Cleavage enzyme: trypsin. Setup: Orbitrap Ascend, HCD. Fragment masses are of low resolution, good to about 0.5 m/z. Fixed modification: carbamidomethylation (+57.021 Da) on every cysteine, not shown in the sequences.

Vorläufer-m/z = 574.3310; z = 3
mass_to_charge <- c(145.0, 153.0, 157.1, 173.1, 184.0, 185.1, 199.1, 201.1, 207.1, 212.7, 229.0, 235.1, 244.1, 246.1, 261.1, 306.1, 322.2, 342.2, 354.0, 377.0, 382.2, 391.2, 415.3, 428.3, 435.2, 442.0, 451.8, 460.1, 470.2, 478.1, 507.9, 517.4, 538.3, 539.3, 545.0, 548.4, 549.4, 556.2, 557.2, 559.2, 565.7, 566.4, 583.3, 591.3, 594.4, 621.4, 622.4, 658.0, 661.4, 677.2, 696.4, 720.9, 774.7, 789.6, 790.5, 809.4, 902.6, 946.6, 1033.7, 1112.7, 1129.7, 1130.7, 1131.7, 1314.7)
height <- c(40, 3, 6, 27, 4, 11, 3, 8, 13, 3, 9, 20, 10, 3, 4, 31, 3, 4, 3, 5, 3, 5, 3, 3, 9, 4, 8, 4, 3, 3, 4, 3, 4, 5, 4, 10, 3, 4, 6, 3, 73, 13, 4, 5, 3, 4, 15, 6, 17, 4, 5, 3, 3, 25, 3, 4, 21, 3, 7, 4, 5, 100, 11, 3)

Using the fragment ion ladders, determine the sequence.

Neutral precursor mass: 1719.971 Da, from m/z 574.3310 at charge 3+.

y series | from C-terminus | start H2O + H+ (19.018):
y ion 185.1: +166.1 = a stretch of undetermined residues
y ion 322.2: +137.1 = H
y ion 435.2: +113.0 = L/I
y ion 548.4: +113.2 = L/I
y ion 661.4: +113.0 = L/I
y ion 789.6: +128.2 = K/Q
y ion 902.6: +113.0 = L/I
y ion 1033.7: +131.1 = M
y ion 1130.7: +97.0 = P
y ion 1314.7: +184.0 = tentatively A + L/I, or P + S, order unknown
Between the last y ion and the whole peptide (MH+): 406.3 = a stretch of undetermined residues

b ions, from the N-terminus, starting at a proton (1.007):
b2 173.1: +172.1 = tentatively A + T, or D + G, order unknown
b3 244.1: +71.0 = A
b5 478.1: +234.0 = tentatively A + Y, or F + S, or H + P, or M(+15.99) + S, order unknown
b6 591.3: +113.2 = L/I

Between the cleavages of b 244.1 and y 1314.7, by the precursor mass: 163.2 = Y
Between the cleavages of b 478.1 and y 1314.7, by the precursor mass: 70.8 = A

So far the sequence reads {172.1}AYALPML(K/Q)LLLH{166.1}, with masses in place of the unread parts. L is written for L/I.

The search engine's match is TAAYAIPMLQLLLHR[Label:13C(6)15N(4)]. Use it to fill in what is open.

TA accounts for the 172.1 gap (calc. 172.085).
R[Label:13C(6)15N(4)] accounts for the 166.1 gap (calc. 166.109).
The peptide's calculated mass is 1719.973 Da.

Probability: 99%
Fragment assignments:
m/z 145.0: a2
m/z 173.1: b2
m/z 185.1: y1
m/z 244.1: b3
m/z 322.2: y2
m/z 435.2: y3
m/z 451.8: y7 2+
m/z 460.1: b5-H2O
m/z 478.1: b5
m/z 517.4: y8 2+
m/z 548.4: y4
m/z 549.4: y4 iso1
m/z 565.7: y9 2+
m/z 591.3: b6
m/z 622.4: y10 2+
m/z 658.0: y11 2+
m/z 661.4: y5
m/z 789.6: y6
m/z 790.5: y6 iso1
m/z 902.6: y7
m/z 1033.7: y8
m/z 1130.7: y9
m/z 1131.7: y9 iso1
m/z 1314.7: y11